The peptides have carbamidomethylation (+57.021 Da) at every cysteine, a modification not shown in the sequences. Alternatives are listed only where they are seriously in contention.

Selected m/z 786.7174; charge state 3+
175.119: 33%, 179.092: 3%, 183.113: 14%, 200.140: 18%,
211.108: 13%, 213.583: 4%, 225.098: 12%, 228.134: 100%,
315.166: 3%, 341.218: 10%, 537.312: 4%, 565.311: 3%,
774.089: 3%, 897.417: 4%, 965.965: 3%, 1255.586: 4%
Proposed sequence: LNLSHGDYSVHENNYANVRR
Assignment confidence: high, 90%
Modifications: none
Monoisotopic mass: 2357.1261 Da
Mass error: +1.8 ppm
Backbone bonds with an ion: 4 of 19
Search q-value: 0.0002
Precursor neutral mass: 2357.130 Da
Order not fixed by the main ion series: L1-N2, S4-H5, G6-R19
Explained peaks: {"y_1": 175.119, "y_15^2+": 897.417, "b_2": 228.134, "b_3": 341.218, "b_5": 565.311, "y_10-17": 1255.586, "b_2-17": 211.108, "a_2": 200.140, "a_5": 537.312, "internal SH": 225.098, "internal NLS": 315.166}

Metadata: The sample was prepared from Microbacterium sp. Conditions of this sample: strain: HG3. Enzyme: trypsin. Acquired on Q Exactive HF.